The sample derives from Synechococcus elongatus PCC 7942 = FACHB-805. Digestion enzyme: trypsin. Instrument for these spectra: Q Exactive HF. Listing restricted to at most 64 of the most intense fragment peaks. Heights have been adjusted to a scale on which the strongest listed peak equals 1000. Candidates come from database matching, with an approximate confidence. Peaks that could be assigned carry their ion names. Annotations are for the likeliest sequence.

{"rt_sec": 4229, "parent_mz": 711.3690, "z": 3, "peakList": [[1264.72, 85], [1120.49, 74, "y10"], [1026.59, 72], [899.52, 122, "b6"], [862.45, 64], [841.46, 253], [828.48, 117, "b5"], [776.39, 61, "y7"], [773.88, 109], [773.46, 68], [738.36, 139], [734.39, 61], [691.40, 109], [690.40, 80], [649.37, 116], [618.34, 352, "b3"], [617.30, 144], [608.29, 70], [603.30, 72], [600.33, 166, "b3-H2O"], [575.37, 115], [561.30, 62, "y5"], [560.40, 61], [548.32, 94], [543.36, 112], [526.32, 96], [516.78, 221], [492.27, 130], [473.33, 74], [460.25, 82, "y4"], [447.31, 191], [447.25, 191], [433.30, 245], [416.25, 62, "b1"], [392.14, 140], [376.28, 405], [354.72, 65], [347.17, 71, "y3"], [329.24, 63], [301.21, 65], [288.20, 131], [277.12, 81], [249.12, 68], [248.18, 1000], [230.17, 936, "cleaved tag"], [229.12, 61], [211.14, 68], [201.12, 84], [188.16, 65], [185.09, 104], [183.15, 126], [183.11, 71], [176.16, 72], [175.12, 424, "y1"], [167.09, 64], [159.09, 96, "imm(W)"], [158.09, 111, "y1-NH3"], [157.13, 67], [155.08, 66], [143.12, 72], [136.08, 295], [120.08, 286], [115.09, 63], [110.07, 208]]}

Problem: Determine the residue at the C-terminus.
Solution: The residue is arginine (R).

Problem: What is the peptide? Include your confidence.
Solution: [TMT6plex]-WTTPIALDDNSQTLGDR
Est. probability: 99%

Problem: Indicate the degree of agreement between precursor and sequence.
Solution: m/z (calc) = 711.3656; error = +4.8 ppm.

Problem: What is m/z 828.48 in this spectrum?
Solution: The peak at m/z 828.48 is the ion b5, which here means the first 5 residues (WTTPI), charge 1+.

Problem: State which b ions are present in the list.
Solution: b1, b3, b5 and b6.